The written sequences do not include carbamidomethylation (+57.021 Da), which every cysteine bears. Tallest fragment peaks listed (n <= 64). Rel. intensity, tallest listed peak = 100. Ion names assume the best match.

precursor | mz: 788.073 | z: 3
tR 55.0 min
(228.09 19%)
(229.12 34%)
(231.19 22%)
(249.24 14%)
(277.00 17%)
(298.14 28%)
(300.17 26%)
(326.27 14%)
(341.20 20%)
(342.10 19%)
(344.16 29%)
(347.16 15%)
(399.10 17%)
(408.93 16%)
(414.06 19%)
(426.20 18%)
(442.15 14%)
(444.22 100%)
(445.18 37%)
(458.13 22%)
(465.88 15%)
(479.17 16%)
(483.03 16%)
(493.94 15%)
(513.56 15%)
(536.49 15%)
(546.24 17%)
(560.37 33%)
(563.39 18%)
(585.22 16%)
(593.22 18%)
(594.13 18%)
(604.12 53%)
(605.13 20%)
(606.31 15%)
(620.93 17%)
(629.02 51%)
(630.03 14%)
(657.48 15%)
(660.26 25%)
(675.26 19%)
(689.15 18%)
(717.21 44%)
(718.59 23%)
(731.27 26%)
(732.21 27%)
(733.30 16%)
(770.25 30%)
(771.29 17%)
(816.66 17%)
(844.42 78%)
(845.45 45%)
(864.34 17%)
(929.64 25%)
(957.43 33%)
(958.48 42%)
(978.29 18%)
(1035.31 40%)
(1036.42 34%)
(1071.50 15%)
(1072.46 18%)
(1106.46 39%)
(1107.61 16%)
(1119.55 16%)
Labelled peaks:
y3 +AEK 347.16
y4 +P 444.22
y5 +C 604.12
y6 +I 717.21
y7 +F 864.34
y8 +N 978.29
y9 +G 1035.31
y10 +A 1106.46
y15 2+ 816.66
y20 2+ 1072.46
b6 660.26
b7 +A 731.27
b8 +L 844.42
b9 +I 957.43
b9 2+ 479.17
b10 +N 1071.50
b10 2+ 536.49
b11 2+ +N 593.22
b12 2+ +A 629.02
y4 M+1 445.18
y5 M+1 605.13
b8 M+1 845.45
y10 M+1 1107.61
Top hit: AFGRLDALINNAAGNFICPAEK (prob. 99%)
PTMs: only the fixed ones; Formula: C104H164N30O31S; Theoretical neutral mass: 2361.1899 Da; Matched intensity: 47%; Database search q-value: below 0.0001; Source protein: Probable 2,4-dienoyl-CoA reductase [(2E)-enoyl-CoA-producing] (fadH, O34717); Organism: Bacillus subtilis; Neutral mass: 2361.197 Da; Order not fixed by the main ion series: A1-F2, G3-D6, A20-K22

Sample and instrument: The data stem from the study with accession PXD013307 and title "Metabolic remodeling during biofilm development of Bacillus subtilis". Origin (species): Bacillus subtilis subsp. subtilis NCIB 3610 = ATCC 6051 = DSM 10. Conditions of this sample: strain: NCIB 3610; material: pellicle biofilm cells; time: 32 h. The proteins were cleaved with trypsin. Method used for fragmentation: HCD. MS2 resolution: low (0.5 m/z tolerance).